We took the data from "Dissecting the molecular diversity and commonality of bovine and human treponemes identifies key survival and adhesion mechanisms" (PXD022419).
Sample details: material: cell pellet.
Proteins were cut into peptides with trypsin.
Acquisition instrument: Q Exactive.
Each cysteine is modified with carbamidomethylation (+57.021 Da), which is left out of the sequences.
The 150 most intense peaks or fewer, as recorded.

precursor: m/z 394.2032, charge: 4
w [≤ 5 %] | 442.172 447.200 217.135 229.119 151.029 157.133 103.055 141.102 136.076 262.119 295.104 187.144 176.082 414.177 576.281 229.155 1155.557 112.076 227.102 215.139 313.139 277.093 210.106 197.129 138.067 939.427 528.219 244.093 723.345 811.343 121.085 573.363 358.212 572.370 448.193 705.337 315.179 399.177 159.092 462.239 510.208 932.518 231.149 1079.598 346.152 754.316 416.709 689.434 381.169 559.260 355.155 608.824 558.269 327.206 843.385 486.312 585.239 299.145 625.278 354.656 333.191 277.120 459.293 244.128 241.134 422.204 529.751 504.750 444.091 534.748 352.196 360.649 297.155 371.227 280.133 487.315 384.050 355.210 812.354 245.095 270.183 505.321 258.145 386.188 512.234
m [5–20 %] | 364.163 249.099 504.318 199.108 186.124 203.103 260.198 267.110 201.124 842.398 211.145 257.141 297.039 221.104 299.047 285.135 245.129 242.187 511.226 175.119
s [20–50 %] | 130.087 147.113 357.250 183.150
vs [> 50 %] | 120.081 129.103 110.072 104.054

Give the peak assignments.
m/z 147.113: y1 +K
m/z 260.198: y2 +L
m/z 357.250: y3 +P
m/z 504.318: y4 +F
m/z 689.434: y6 +GK
m/z 932.518: y8 +NE
m/z 1079.598: y9 +F
m/z 608.824: y10^2+ +H
m/z 129.103: y1-H2O
m/z 130.087: y1-NH3
m/z 242.187: y2-H2O
m/z 705.337: b12-H2O^2+
m/z 183.150: internal PL-CO
m/z 186.124: internal GK
m/z 199.108: internal PE-CO
m/z 211.145: internal PL
m/z 217.135: internal FP-CO
m/z 227.102: internal PE
m/z 244.093: internal NE
m/z 245.129: internal FP
m/z 249.099: internal EH-H2O
m/z 257.141: internal HF-CO
m/z 262.119: internal FN
m/z 267.110: internal EH
m/z 285.135: internal HF
m/z 333.191: internal GKF
m/z 346.152: internal PEH-H2O
m/z 358.212: internal FPL
m/z 364.163: internal PEH
m/z 399.177: internal HFN
m/z 414.177: internal EHF
m/z 528.219: internal EHFN
m/z 625.278: internal PEHFN
m/z 754.316: internal PEHFNE
m/z 104.054: Imm-M
m/z 110.072: Imm-H
m/z 120.081: Imm-F
m/z 121.085: Imm-F 13C
m/z 245.095: internal NE 13C
m/z 258.145: internal HF-CO 13C
m/z 505.321: y4 13C

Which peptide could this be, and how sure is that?
MPEHFNEGKFPLK [99%]

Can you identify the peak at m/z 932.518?
The peak at m/z 932.518 belongs to y8, i.e. the last 8 residues (NEGKFPLK), charge 1+.